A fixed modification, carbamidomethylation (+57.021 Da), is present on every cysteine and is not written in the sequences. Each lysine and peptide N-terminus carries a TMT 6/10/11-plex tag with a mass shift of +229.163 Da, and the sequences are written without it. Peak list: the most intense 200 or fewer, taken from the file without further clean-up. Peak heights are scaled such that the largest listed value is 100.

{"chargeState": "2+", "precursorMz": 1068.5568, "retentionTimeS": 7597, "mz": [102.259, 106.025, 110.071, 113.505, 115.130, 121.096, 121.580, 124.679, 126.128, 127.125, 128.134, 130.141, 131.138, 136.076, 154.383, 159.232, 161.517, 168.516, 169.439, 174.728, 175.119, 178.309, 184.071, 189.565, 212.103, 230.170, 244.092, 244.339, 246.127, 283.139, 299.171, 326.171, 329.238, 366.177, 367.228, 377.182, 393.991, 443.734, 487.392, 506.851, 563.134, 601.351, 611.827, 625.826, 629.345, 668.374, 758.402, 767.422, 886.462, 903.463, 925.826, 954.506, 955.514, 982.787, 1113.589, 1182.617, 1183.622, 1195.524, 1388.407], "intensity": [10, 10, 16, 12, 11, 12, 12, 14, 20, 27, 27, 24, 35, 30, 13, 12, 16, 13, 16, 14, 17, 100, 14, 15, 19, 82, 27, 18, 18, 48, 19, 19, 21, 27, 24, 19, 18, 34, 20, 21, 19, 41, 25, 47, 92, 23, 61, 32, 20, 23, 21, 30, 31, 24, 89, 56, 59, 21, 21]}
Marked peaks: -
Putative peptide: none found
Neutral mass: 2135.099 Da

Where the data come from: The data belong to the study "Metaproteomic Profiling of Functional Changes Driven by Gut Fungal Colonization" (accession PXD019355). In terms of species, the sample is from Mus musculus. The sample: material: jejunal tissue. The protein sample was treated with trypsin for digestion. Which instrument and fragmentation? Orbitrap Fusion Lumos and HCD.